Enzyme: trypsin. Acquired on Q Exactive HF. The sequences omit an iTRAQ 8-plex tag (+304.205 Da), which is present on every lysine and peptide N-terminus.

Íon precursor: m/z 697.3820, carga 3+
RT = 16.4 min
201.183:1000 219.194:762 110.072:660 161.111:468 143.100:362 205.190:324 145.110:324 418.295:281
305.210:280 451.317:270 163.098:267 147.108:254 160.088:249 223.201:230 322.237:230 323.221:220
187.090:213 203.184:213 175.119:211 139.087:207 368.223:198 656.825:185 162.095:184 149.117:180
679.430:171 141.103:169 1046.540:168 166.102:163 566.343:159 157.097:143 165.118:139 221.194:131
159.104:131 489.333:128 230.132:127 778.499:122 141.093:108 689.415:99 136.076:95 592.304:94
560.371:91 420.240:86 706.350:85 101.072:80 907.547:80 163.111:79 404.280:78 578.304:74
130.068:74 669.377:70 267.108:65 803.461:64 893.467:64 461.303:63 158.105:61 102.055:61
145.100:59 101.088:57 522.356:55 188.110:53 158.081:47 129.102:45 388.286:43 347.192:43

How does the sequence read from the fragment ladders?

The precursor, m/z 697.3820 with charge state 3+, has neutral mass 2089.124 Da.

The y ions, taken from the C-terminus, build up from water plus a proton (19.018):
y2 566.343: +547.325 = maybe D + K(+304.21); order not shown
y3 679.430: +113.087 = L/I
y4 778.499: +99.069 = V
y5 907.547: +129.048 = E
From the final y ion to the whole peptide (MH+): 1182.58 = residues left unassigned

b ladder (N-terminus first), start = proton (1.007):
b1 418.295: +417.288 = L/I with the terminal +304.21
b2 489.333: +71.038 = A
b3 560.371: +71.038 = A
b4 689.415: +129.044 = E
b5 803.461: +114.046 = N
b7 1046.540: +243.079 = maybe D + Q, or E + N; order not shown

Given the precursor mass, the b ion at 1046.540 and the y ion at 907.547 break bonds that are 137.05 apart: H

Reading, N- to C-terminus: LAAEN{243.079}HEVL{547.325} (unresolved stretches are given as masses). Any L could be I.

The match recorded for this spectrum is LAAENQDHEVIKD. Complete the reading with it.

- QD: calculated 243.086, observed 243.079
- K(itraq8)D: calculated 547.327, observed 547.325
Whole peptide: calculated 2089.127 Da, measured 2089.124.

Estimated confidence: firm
Annotation:
m/z 110.07: immonium H
m/z 418.30: b1
m/z 305.21: cleaved tag
m/z 656.83: b9^2
m/z 679.43: y3
m/z 1046.54: b7
m/z 566.34: y2
m/z 489.33: b2
m/z 778.50: y4
m/z 689.42: b4
m/z 592.30: b8^2
m/z 560.37: b3
m/z 706.35: b10^2
m/z 101.07: immonium Q
m/z 907.55: y5
m/z 803.46: b5
m/z 102.06: immonium E